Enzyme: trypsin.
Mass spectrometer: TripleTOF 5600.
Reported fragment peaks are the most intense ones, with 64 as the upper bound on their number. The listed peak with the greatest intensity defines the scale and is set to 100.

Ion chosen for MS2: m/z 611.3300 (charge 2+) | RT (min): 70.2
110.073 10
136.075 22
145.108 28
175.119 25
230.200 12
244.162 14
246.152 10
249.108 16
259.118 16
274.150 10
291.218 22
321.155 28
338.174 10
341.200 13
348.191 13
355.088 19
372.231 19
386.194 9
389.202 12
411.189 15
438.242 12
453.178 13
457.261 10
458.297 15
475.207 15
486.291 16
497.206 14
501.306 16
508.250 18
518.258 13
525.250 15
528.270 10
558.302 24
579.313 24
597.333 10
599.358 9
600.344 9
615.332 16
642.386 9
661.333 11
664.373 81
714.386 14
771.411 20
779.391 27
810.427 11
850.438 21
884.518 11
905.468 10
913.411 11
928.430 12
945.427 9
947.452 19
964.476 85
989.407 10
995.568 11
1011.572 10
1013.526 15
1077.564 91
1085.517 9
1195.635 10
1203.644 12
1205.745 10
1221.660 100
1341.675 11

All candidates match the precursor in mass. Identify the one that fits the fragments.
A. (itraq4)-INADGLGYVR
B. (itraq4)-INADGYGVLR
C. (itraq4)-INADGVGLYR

Best fit: C

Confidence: very high
Explained peaks:
ion	m/z
parent	1221.660
y9	964.476
y6	664.373
y2-NH3	321.155
whole tag	145.108
y7	779.391
y1	175.119
b4	558.302
immonium Y	136.075
y8	850.438
b7	771.411
b2	372.231
y9-NH3	947.452
b5	615.332
b6	714.386
a1	230.200